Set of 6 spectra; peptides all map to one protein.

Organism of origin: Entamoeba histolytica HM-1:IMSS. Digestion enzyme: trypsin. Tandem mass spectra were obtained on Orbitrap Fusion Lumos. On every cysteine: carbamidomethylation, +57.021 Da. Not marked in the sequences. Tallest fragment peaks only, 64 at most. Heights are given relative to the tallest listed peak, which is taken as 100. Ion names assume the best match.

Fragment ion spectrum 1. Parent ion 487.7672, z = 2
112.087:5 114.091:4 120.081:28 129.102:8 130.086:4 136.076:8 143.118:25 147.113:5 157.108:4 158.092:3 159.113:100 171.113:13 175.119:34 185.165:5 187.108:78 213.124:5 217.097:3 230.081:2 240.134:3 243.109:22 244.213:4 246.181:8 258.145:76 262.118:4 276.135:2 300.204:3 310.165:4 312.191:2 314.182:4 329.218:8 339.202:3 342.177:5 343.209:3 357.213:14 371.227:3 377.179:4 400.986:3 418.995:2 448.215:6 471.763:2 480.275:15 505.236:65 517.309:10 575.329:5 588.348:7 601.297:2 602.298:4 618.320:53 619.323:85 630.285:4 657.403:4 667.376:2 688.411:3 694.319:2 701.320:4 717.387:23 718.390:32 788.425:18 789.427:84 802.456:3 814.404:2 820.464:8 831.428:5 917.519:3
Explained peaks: [(175.119, "y1 +R"), (377.179, "y3 +SD"), (448.215, "y4 +A"), (505.236, "y5 +G"), (618.320, "y6 +I"), (717.387, "y7 +V"), (788.425, "y8 +A"), (187.108, "b2 +SV"), (258.145, "b3 +A"), (357.213, "b4 +V"), (157.108, "y1-H2O"), (158.092, "y1-NH3"), (601.297, "y6-NH3"), (240.134, "b3-H2O"), (339.202, "b4-H2O"), (667.376, "b8-H2O"), (159.113, "a2"), (329.218, "a4"), (143.118, "internal VA-CO"), (171.113, "internal VA"), (112.087, "imm(R-NH3)")]
Top candidate: SVAVIGASDR (0.99)

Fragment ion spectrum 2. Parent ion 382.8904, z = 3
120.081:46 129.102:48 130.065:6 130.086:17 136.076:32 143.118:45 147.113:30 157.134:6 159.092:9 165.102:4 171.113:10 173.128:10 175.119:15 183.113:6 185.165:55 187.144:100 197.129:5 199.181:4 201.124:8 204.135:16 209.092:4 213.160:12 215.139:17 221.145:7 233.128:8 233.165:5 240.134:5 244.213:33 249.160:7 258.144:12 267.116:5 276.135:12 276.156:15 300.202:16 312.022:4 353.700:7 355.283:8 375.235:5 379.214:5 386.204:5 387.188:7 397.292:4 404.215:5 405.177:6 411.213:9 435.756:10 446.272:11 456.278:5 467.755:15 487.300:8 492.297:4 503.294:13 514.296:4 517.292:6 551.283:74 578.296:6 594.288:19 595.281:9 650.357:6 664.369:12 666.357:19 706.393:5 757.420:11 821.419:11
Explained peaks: [(147.113, "y1 +K"), (204.135, "y2 +G"), (578.296, "y5 +NM[Oxidation]I"), (706.393, "y6 +K"), (353.700, "y6 2+"), (821.419, "y7 +D"), (411.213, "y7 2+"), (467.755, "y8 2+ +L"), (517.292, "y9 2+ +V"), (213.160, "b2 +IV"), (129.102, "y1-H2O"), (130.086, "y1-NH3"), (514.296, "y5-CH4SO"), (757.420, "y7-CH4SO"), (379.214, "y7-CH4SO 2+"), (435.756, "y8-CH4SO 2+"), (185.165, "a2")]
Top candidate: IVLDKNM[Oxidation]IGK (0.99)

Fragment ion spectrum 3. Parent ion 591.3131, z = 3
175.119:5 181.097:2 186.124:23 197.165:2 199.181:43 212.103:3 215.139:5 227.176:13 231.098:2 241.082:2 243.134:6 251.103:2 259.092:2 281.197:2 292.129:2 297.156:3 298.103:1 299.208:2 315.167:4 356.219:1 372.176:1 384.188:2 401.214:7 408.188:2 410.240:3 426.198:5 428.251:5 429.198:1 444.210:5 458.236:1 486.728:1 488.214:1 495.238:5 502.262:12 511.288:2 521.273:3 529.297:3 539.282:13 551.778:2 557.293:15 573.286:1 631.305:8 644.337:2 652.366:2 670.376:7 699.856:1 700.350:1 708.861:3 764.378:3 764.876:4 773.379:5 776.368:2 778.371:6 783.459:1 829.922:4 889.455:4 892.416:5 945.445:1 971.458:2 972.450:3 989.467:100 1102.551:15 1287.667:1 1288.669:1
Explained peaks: [(175.119, "y1 +R"), (401.214, "y3 +PE"), (502.262, "y4 +T"), (631.305, "y5 +E"), (778.371, "y6 +F"), (892.416, "y7 +N"), (989.467, "y8 +P"), (495.238, "y8 2+"), (1102.551, "y9 +I"), (551.778, "y9 2+"), (1287.667, "y11 +GK"), (644.337, "y11 2+"), (708.861, "y12 2+ +E"), (773.379, "y13 2+ +E"), (829.922, "y14 2+ +L"), (227.176, "b2 +IL"), (356.219, "b3 +E"), (670.376, "b6 +EGK"), (783.459, "b7 +I"), (384.188, "y3-NH3"), (971.458, "y8-H2O"), (972.450, "y8-NH3"), (486.728, "y8-NH3 2+"), (699.856, "y12-H2O 2+"), (700.350, "y12-NH3 2+"), (764.378, "y13-H2O 2+"), (652.366, "b6-H2O"), (199.181, "a2"), (186.124, "internal GK"), (212.103, "internal PN"), (215.139, "internal LE-CO"), (231.098, "internal ET"), (241.082, "internal EE-H2O"), (243.134, "internal LE"), (259.092, "internal EE"), (297.156, "internal EGK-H2O"), (299.208, "internal GKI"), (315.167, "internal EGK"), (372.176, "internal LEE"), (428.251, "internal EGKI"), (429.198, "internal LEEG"), (444.210, "internal EEGK"), (488.214, "internal PNFE"), (764.876, "y13-H2O 2+ isotope"), (1288.669, "y11 isotope")]
Top candidate: ILEEGKIPNFETPER (0.99)

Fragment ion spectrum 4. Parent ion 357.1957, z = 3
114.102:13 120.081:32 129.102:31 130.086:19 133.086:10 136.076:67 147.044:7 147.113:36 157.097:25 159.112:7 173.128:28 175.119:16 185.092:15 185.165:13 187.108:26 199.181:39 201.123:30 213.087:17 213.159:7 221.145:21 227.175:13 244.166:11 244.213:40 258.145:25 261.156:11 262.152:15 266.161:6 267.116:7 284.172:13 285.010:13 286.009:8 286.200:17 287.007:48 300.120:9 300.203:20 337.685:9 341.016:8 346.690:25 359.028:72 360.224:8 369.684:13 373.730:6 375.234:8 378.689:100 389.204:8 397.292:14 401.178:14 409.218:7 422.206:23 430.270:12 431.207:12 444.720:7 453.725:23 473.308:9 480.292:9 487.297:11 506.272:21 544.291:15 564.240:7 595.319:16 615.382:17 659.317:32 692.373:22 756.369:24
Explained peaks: [(147.113, "y1 +K"), (284.172, "y2 +H"), (431.207, "y3 +M[Oxidation]"), (544.291, "y4 +I"), (659.317, "y5 +D"), (756.369, "y6 +P"), (378.689, "y6 2+"), (422.206, "y7 2+ +S"), (227.175, "b2 +IL"), (129.102, "y1-H2O"), (130.086, "y1-NH3"), (266.161, "y2-H2O"), (480.292, "y4-CH4SO"), (595.319, "y5-CH4SO"), (692.373, "y6-CH4SO"), (346.690, "y6-CH4SO 2+"), (369.684, "y6-H2O 2+"), (199.181, "a2"), (300.120, "internal SPD")]
Top candidate: ILSPDIM[Oxidation]HK (0.99)

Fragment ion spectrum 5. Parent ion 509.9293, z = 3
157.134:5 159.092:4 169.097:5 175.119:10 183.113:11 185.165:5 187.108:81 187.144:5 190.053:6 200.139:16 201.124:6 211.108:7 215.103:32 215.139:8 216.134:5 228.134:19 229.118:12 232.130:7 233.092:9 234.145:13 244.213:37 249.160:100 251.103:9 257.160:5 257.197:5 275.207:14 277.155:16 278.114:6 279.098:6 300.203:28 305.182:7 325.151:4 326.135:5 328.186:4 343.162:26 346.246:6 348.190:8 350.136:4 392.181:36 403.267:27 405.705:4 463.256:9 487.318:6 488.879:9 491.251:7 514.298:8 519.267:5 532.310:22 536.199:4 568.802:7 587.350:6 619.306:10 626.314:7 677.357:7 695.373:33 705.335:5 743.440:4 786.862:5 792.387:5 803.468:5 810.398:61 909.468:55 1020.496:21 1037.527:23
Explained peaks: [(275.207, "y2 +KK"), (346.246, "y3 +A"), (403.267, "y4 +G"), (532.310, "y5 +E"), (695.373, "y6 +Y"), (348.190, "y6 2+"), (810.398, "y7 +D"), (405.705, "y7 2+"), (909.468, "y8 +V"), (1037.527, "y9 +Q"), (519.267, "y9 2+"), (568.802, "y10 2+ +V"), (626.314, "y11 2+ +D"), (277.155, "b2 +YL"), (392.181, "b3 +D"), (491.251, "b4 +V"), (619.306, "b5 +Q"), (257.197, "y2-H2O"), (514.298, "y5-H2O"), (677.357, "y6-H2O"), (792.387, "y7-H2O"), (1020.496, "y9-NH3"), (249.160, "a2"), (463.256, "a4"), (187.108, "internal DV-CO"), (200.139, "internal AK"), (201.124, "internal LD-CO"), (215.103, "internal DV"), (228.134, "internal VQ"), (229.118, "internal LD"), (251.103, "internal DY-CO"), (257.160, "internal GAK"), (279.098, "internal DY"), (328.186, "internal LDV"), (343.162, "internal DVQ"), (350.136, "internal YEG")]
Top candidate: YLDVQVDYEGAKK (0.99)

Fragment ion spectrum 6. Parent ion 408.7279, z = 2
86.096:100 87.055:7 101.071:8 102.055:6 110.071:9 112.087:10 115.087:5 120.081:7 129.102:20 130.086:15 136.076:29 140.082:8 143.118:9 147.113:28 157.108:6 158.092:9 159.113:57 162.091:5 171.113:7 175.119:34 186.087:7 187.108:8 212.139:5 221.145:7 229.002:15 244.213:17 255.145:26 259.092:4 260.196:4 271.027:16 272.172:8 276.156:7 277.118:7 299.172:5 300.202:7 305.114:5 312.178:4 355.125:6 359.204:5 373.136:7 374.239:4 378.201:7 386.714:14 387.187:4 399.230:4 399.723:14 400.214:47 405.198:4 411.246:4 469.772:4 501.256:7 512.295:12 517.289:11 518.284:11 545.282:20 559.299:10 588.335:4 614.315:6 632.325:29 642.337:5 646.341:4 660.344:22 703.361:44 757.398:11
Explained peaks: [(147.113, "y1 +K"), (276.156, "y2 +E"), (405.198, "y3 +E"), (518.284, "y4 +I"), (646.341, "y5 +Q"), (703.361, "y6 +G"), (171.113, "b2 +IG"), (299.172, "b3 +Q"), (129.102, "y1-H2O"), (130.086, "y1-NH3"), (387.187, "y3-H2O"), (501.256, "y4-NH3"), (143.118, "a2"), (399.723, "precursor-H2O 2+"), (400.214, "precursor-NH3 2+"), (86.096, "imm(L/I)"), (101.071, "imm(Q)"), (102.055, "imm(E)")]
Top candidate: IGQIEEK (0.99)

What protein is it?
Acetyl-CoA synthetase, putative (EHI_178960, C4LUV9).

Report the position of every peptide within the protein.
SVAVIGASDR (11-20), IGQIEEK (59-65), ILEEGKIPNFETPER (420-434), YLDVQVDYEGAKK (458-470), ILSPDIMHK (526-534), IVLDKNMIGK (692-701).

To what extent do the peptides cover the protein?
Of the 713 residues in the protein, the peptides cover 64, or 9%.